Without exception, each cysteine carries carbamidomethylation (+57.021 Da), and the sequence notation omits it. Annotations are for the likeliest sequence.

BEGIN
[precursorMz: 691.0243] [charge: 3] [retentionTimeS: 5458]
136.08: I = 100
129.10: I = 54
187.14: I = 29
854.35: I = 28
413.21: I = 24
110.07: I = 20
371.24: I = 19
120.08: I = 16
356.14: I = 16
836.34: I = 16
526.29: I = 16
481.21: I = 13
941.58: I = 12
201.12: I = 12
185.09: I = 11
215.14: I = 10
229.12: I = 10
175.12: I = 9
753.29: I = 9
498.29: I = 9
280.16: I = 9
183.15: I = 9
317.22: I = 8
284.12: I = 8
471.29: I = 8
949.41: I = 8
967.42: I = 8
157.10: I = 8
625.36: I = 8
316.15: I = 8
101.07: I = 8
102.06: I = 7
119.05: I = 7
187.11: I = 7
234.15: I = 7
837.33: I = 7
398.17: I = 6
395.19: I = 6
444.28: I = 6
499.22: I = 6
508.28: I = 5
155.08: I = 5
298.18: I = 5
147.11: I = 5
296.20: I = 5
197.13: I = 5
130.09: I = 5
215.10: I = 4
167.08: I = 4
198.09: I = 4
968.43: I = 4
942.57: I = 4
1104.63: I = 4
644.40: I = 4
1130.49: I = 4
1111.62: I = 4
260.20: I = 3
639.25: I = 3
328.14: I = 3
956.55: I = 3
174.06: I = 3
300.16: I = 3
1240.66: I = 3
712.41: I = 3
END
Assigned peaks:
y2 260.20
y3 317.22
y6 644.40
y9 941.58
y9++ 471.29
y10 1104.63
b2 356.14
b5 639.25
b6 753.29
b7 854.35
b8 967.42
b9 1130.49
b7-H2O 836.34
b7-NH3 837.33
b8-H2O 949.41
a2 328.14
int. PSI-H2O 280.16
int. PGE 284.12
int. PSI 298.18
int. SID 316.15
int. PGEN 398.17
int. PSID 413.21
int. PGENT 499.22
int. PSIDL 526.29
int. PSIDLV 625.36
Imm-E 102.06
Imm-H 110.07
Imm-Y 136.08
Top hit: W[Dioxidation]HPGENTLYPSIDLVGKI - 90%
Chemical formula: C95H143N23O29; Monoisotopic mass: 2070.0422 Da; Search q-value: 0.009; From protein: Alkyl hydroperoxide reductase C (HMPREF9195_01666, A0AA87TEP1); Residues the ladder does not order: W1-H2, P3-E5, P10-I12, D13-V15, K17-I18

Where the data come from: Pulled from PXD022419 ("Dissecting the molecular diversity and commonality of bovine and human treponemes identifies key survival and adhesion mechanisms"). Experimental condition: organism: Treponema sp. T19; material: cell pellet. Digestion: trypsin. The mass spectrometer was Q Exactive.